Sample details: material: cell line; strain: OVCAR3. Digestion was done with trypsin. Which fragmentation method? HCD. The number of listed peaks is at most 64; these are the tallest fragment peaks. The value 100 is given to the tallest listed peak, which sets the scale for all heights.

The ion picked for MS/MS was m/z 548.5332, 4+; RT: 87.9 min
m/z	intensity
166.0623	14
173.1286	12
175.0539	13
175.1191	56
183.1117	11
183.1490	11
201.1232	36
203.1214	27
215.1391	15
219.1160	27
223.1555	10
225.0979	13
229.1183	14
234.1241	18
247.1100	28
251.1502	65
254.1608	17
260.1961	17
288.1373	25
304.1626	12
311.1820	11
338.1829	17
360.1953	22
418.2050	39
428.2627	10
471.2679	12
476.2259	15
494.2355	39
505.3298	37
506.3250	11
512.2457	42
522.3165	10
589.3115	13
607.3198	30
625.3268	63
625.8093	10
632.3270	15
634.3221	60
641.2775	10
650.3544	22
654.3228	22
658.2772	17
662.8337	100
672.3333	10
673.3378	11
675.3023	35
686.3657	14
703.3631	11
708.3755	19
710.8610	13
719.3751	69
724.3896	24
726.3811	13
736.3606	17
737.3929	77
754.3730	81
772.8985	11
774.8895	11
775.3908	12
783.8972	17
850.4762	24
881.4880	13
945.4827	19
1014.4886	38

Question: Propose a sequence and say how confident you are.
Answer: LHSSSLELGPRPLEQENER [very strong]

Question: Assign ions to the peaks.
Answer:
173.13	int SL-CO
175.12	y1
183.11	int SL-H2O
201.12	int SL
223.16	a2
225.10	int HS
251.15	b2
254.16	int PR
304.16	y2
311.18	int GPR
338.18	b3
418.21	y3
494.24	b5-H2O
512.25	b5
607.32	b6-H2O
625.33	b6
625.81	y10-NH3²⁺
634.32	y10²⁺
654.32	y11-NH3²⁺
658.28	y5-NH3
662.83	y11²⁺
675.30	y5
710.86	y12-NH3²⁺
719.38	y12²⁺
726.38	a7
736.36	b7-H2O
754.37	b7
774.89	y13-H2O²⁺
775.39	y13-NH3²⁺
783.90	y13²⁺
1014.49	y8